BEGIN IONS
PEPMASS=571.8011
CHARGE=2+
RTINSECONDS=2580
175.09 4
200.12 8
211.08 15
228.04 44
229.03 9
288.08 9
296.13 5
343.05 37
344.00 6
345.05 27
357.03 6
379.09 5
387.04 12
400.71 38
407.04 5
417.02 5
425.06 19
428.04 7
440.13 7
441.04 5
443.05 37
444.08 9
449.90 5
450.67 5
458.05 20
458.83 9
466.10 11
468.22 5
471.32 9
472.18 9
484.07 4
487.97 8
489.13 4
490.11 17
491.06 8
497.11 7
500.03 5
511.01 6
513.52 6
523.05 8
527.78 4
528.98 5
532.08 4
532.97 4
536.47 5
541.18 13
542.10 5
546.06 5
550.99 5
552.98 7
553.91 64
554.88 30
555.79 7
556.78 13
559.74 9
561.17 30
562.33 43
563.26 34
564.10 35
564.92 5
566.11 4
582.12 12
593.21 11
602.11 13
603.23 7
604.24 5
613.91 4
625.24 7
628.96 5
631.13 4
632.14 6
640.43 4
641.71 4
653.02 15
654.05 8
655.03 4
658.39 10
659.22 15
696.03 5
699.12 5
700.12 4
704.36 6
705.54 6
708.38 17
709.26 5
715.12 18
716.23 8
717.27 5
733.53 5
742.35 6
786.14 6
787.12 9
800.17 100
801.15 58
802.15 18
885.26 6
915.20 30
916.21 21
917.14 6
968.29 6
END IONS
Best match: NLDPAAAPFAR
Estimated probability: 0.95
Formula: C51H79N15O15
Intensity explained: 44%
Bond coverage: 7 of 10
Neutral mass: 1141.588 Da
Order taken from the database: N1-L2, P8-A10
Annotation:
y1: 175.09
a2: 200.12
b2-NH3: 211.08
b2: 228.04
b3: 343.05
y8++: 400.71
b4: 440.13
y9++: 458.05
y4: 490.11
b5: 511.01
y5: 561.17
parent-H2O++: 562.33
b6-H2O: 564.10
b6-H2O isotope: 564.92
b6: 582.12
y6: 632.14
b7: 653.02
b7 isotope: 654.05
y8: 800.17
y8 isotope: 801.15
y9: 915.20
y9 isotope: 916.21
b10: 968.29

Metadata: Proteolytic enzyme: trypsin. Fragmentation was done with CID. Fragment masses are of low resolution, good to about 0.5 m/z.